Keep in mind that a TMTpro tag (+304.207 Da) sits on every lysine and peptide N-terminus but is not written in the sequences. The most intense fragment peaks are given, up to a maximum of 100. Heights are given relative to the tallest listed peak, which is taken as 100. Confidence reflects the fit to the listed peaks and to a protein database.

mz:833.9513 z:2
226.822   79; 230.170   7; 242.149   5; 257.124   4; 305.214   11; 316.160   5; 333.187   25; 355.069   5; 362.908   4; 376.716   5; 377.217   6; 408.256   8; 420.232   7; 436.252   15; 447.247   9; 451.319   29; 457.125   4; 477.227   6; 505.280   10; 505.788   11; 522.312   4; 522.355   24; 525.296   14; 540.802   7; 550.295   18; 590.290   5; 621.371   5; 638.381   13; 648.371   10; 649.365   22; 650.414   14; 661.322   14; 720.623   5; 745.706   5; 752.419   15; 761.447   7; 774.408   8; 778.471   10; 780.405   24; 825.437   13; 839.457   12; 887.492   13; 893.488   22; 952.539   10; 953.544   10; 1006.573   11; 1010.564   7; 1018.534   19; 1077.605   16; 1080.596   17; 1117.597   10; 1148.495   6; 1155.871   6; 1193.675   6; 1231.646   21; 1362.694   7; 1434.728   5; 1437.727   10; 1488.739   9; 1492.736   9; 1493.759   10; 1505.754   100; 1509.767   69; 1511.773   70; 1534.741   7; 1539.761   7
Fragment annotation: 333.19 (y3), 590.29 (y6), 661.32 (y7), 774.41 (y8), 887.49 (y9), 1018.53 (y10), 1117.60 (y11), 1231.65 (y12), 436.25 (b1), 550.30 (b2), 649.37 (b3), 780.41 (b4), 893.49 (b5), 1006.57 (b6), 1077.61 (b7), 316.16 (y3-NH3), 408.26 (a1), 621.37 (a3), 825.44 (parent-NH3 2+), 305.21 (cleaved tag)
Candidate sequences:
- MNVMLLAAGEGTR, confident
Theoretical neutral mass: 1665.8867 Da; Precursor error: +0.8 ppm; Share of listed intensity explained: 29%; Backbone bonds with an ion: 8 of 12; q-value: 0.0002; Protein: Mannose-1-phosphate guanyltransferase (Bd0153, Q6MRD5); Residues: 1-13; Neutral mass: 1665.888 Da; Residues whose order the peaks leave open: A8-E10, G11-R13
Probably co-isolated: GYINSLGALTGGQALQQAK, 3+, precursor 833.48. Ions: 451.32 (y1), 522.36 (y2), 525.30 (b2), 638.38 (b3), 650.41 (y3), 752.42 (b4), 778.47 (y4), 839.46 (b5), 952.54 (b6), 1080.60 (b8), 1193.68 (b9)

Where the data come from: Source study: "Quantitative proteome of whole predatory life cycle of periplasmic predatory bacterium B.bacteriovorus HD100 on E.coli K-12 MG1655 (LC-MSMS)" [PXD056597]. Sampled organism(s): Bdellovibrio bacteriovorus HD100. Conditions of this sample: strain: HD100 and K-12 MG1655; material: cell pellet; genotype: wild type; medium: Ca/HEPES buffer. The protease here was trypsin. Acquisition was done on Orbitrap Fusion Lumos.